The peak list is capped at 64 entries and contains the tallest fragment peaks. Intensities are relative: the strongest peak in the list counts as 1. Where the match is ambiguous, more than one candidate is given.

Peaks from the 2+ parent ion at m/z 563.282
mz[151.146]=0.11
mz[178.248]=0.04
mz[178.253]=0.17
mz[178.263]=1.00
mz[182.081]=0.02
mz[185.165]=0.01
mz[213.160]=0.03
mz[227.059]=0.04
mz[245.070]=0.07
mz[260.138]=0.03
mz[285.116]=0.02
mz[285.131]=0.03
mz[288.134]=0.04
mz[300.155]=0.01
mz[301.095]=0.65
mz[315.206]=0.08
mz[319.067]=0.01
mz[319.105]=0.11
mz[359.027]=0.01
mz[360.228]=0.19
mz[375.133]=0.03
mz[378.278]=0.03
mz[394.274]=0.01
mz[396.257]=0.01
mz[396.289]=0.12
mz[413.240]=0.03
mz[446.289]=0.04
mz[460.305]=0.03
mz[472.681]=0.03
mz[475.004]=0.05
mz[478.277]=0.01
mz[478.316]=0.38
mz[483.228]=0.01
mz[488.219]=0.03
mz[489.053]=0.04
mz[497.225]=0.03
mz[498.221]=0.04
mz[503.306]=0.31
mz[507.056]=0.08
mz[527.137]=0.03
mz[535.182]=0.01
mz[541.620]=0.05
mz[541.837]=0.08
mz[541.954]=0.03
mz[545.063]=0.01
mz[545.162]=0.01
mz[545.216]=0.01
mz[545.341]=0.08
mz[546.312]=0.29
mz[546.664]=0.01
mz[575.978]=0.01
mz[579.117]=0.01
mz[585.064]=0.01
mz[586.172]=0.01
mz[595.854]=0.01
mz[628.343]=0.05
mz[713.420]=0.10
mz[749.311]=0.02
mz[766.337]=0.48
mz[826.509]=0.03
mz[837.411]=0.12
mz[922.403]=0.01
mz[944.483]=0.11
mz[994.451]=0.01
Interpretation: VLFPGNSTQY - 90%
Formula: C52H76N12O16; Backbone bonds with an ion: 4 of 9; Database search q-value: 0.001; Protein's organism: Homo sapiens; Precursor neutral mass: 1124.549 Da; Stretches of unproven order: V1-L2, P4-N6, S7-Q9
Fragment ions: 182.081: y1; 498.221: y4; 766.337: y7; 213.160: b2; 360.228: b3; 628.343: b6; 944.483: b9; 749.311: y7-NH3; 185.165: a2

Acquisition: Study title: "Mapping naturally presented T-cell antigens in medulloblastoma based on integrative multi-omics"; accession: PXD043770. Species sampled: Homo sapiens. Sample conditions: material: brain tumor tissue; clinical group: medulloblastoma; extract: HLA class I immunoprecipitation (W6/32). A protease was not used on the sample before the peptides were measured. The mass spectrometer used was Orbitrap Fusion Lumos, with CID as the fragmentation method.